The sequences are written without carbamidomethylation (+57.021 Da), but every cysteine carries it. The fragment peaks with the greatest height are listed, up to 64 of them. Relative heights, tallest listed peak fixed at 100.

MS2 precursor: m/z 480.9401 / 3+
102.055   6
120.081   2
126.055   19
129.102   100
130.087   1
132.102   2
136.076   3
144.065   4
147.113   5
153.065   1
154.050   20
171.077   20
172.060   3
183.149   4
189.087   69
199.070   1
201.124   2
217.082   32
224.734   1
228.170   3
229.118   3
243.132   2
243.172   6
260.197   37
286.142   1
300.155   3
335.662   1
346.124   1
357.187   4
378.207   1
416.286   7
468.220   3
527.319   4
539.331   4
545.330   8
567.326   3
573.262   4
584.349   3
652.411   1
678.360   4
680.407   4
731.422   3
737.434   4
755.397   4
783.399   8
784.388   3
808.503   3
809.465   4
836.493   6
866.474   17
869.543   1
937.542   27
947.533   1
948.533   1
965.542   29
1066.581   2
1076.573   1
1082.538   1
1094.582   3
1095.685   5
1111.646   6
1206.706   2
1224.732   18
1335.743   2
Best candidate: SEEARPIIEGVKI (confidence 99%)
Mods: none; Precursor mass error: +0.1 ppm; Explained intensity: 40%; Cleavages seen: 10 of 12; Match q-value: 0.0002; From protein: Mandelate racemase/muconate lactonizing enzyme C-terminal domain-containing protein (BJF96_g3014, A0A2J8F7A9); Protein's organism: Verticillium dahliae; Measured neutral mass: 1439.798 Da; Residues the ladder does not order: S1-E2, A4-R5
Labelled peaks: 102.055 (E immonium) | 132.102 (y1) | 189.087 (a2) | 199.070 (b2-H2O) | 217.082 (b2) | 243.172 (y2-NH3) | 260.197 (y2) | 286.142 (internal EGV) | 300.155 (internal IEG) | 335.662 (b6^2+) | 346.124 (b3) | 357.187 (internal EAR) | 416.286 (y4) | 527.319 (y5-H2O) | 545.330 (y5) | 573.262 (b5) | 783.399 (b7) | 1082.538 (b10) | 1095.685 (y10) | 1206.706 (y11-H2O) | 1224.732 (y11)

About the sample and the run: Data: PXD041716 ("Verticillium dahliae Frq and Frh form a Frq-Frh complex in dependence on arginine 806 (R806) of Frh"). Sample organism: Verticillium dahliae JR2. Experimental condition: strain: JR2; material: mycelium; medium: simulated xylem medium; time: 2 days; extract: GFP pull-down eluate. Proteins were cut into peptides with trypsin. Run on Q Exactive HF. Multiply charged fragments may be listed at their singly charged m/z, since the data were charge-deconvoluted.